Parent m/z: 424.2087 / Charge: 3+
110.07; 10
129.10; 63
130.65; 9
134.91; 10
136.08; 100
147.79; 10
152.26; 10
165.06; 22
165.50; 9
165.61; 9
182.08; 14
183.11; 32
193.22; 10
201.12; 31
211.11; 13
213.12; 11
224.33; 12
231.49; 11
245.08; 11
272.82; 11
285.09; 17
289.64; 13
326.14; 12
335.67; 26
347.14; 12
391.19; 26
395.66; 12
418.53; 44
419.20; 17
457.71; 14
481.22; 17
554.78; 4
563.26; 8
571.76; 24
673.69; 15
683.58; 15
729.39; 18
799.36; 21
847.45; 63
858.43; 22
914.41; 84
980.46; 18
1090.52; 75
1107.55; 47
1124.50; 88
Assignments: 136.08 = immonium Y, 1124.50 = y9-H2O, 914.41 = y7, 418.53 = prec-NH3+++, 391.19 = y6-H2O++, 335.67 = y5++, 571.76 = y9++, 858.43 = b7, 285.09 = y2, 457.71 = y7++, 182.08 = y1, 245.08 = int(DE)
Peptide candidates:
1. KEVDETRKCY, almost certain, 99%
PTMs: none; Share of listed intensity explained: 42%; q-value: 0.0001; Protein match: Prefoldin subunit 2 (PFDN2, Q9UHV9); Taxon: Homo sapiens; Order taken from the database: E2-V3, D4-E5, T6-R7

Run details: Sample species: Homo sapiens. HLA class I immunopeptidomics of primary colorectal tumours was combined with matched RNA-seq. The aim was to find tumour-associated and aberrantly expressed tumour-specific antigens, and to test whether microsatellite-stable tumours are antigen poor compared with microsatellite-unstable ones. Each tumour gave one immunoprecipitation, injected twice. Recorded for this sample: material: primary tumor tissue (sigmoid colon); clinical group: colon adenocarcinoma; extract: HLA class I peptides (W6/32 immunoprecipitation). Was there a digestion step? No, the peptides were measured without protease treatment. Instrument used: Orbitrap Ascend.